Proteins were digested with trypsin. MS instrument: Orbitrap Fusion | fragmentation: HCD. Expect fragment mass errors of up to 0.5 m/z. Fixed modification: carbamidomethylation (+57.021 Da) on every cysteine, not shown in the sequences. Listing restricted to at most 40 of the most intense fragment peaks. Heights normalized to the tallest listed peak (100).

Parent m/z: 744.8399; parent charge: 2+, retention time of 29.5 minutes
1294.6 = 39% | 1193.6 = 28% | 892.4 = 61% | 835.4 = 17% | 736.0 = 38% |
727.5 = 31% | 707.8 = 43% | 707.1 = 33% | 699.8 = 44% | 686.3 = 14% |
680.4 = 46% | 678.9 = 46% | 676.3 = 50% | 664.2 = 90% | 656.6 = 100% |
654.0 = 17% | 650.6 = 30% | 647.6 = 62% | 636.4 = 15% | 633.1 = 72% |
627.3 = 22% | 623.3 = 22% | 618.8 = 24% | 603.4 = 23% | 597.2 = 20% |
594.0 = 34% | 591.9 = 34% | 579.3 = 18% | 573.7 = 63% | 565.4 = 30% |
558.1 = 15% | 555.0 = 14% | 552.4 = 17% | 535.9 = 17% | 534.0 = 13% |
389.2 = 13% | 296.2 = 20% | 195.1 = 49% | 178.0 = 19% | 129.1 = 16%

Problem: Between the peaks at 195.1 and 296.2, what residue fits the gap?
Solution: The match is threonine (T): gap 101.1, residue mass 101.0.

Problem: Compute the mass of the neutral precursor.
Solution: Computed: 1487.665 Da. Method: (m/z − 1.00728) × 2.

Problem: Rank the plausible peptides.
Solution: GHTDSVGPDAYNQK (prob. 99%)

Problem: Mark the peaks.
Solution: 129.1 -> y1-H2O | 195.1 -> b2 | 296.2 -> b3 | 389.2 -> y3 | 552.4 -> y4 | 579.3 -> b6-H2O | 597.2 -> b6 | 623.3 -> y5 | 736.0 -> parent-H2O++ | 835.4 -> y7 | 892.4 -> y8 | 1193.6 -> y11 | 1294.6 -> y12

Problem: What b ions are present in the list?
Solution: b2, b3 and b6.

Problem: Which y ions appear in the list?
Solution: y3, y4, y5, y7, y8, y11 and y12.

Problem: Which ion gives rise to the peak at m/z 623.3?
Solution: The peak at m/z 623.3 belongs to y5, i.e. the last 5 residues (AYNQK), charge 1+.